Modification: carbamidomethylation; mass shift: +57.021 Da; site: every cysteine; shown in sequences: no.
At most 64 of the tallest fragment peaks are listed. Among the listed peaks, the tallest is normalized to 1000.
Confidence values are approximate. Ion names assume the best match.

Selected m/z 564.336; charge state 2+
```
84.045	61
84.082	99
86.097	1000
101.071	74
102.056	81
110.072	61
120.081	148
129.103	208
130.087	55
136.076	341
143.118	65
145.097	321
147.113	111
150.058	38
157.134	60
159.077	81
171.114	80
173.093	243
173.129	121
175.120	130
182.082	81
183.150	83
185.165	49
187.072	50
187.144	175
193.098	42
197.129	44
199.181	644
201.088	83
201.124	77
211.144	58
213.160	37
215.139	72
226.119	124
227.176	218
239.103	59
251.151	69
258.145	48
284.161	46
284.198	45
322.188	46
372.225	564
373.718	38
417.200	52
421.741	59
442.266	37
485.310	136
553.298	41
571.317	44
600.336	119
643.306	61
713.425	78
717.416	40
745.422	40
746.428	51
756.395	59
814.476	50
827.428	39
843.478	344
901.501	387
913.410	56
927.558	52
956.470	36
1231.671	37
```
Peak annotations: y(1) (147.113) | y(3) (372.225) | y(4) (485.310) | y(5) (600.336) | y(6) (713.425) | y(7) (814.476) | y(8) (901.501) | b(2) (227.176) | y(1)-H2O (129.103) | y(1)-NH3 (130.087) | y(2)-NH3 (258.145) | a(2) (199.181) | int LS-CO (173.129) | int LP-CO (183.150) | int TI-CO (187.144) | int TI-H2O (197.129) | int LS (201.124) | int LP (211.144) | int TI (215.139) | int PQ (226.119) | int STID (417.200) | Imm-Q-NH3 (84.045) | Imm-K-NH3 (84.082) | Imm-L/I (86.097) | Imm-Q (101.071)
Possible identities:
- LLSTIDLPQK [near certain]
PTMs: none
Chemical formula: C51H90N12O16
Calculated mass: 1126.6598 Da
Bonds covered: 7 of 9
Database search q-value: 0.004
From protein: Thiaminase-2/PQQC domain-containing protein (SMACR_01058, A0A8S8ZRV8)
Protein positions: 96-105

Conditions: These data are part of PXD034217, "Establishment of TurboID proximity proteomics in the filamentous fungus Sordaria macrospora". Sampled organism(s): Sordaria macrospora. Recorded for this sample: material: mycelium; medium: Sordaria Westergaard's medium with 50 nM biotin and 40 mg/L arginine; time: 4 days growth; treatment: biotin boost 10 µM, 30 min; extract: biotin affinity purification (Strep-Tactin). Enzyme: trypsin. The spectra were recorded on Q Exactive HF. Charge deconvolution was applied to those fragments whose charge was readable.